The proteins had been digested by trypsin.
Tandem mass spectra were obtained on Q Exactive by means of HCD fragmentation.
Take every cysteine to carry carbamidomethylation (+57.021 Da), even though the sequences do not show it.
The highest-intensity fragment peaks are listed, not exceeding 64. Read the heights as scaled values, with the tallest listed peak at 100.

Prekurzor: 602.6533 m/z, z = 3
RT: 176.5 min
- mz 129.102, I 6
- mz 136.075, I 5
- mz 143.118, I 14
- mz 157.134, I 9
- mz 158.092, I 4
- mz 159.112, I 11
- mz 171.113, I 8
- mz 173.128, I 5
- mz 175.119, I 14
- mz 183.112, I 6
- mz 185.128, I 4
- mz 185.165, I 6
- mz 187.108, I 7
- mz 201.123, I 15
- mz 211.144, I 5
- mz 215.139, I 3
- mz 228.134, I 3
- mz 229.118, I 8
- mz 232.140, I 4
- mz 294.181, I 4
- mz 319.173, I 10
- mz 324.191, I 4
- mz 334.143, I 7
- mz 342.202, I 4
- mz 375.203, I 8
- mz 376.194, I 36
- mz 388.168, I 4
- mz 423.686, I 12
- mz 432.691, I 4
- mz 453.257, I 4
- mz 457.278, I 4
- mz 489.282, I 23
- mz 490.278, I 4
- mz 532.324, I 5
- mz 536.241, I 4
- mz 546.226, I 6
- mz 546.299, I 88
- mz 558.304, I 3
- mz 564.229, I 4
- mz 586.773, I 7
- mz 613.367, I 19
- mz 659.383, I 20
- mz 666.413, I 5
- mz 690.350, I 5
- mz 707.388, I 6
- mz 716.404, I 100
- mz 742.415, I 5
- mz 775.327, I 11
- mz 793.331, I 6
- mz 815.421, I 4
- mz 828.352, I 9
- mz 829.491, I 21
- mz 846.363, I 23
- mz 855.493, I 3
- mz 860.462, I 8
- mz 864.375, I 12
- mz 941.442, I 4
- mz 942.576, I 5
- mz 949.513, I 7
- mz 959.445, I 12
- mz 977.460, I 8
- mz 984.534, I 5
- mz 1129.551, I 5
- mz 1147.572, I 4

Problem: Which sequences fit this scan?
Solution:
1. SVM[Oxidation]TEAGTALLGIGIGSGR | 99%

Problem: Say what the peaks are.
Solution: 716.404 y8, 546.299 y6, 376.194 y4, 489.282 y5, 846.363 b9-18, 829.491 y9, 659.383 y7, 175.119 y1, 143.118 internal LG-28, 864.375 b9, 959.445 b10-18, 159.112 a2, 775.327 b8-18, 319.173 y3, 157.134 internal AL-28, 977.460 b10, 171.113 internal LG, 187.108 b2, 334.143 b3, 793.331 b8, 546.226 b5-18, 942.576 y10, 1129.551 b12-18, 185.128 internal AL, 232.140 y2, 536.241 a5, 1147.572 b12, 564.229 b5, 158.092 y1-17, 228.134 internal GIG

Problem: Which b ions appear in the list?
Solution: b2, b3, b5, b8, b9, b10 and b12.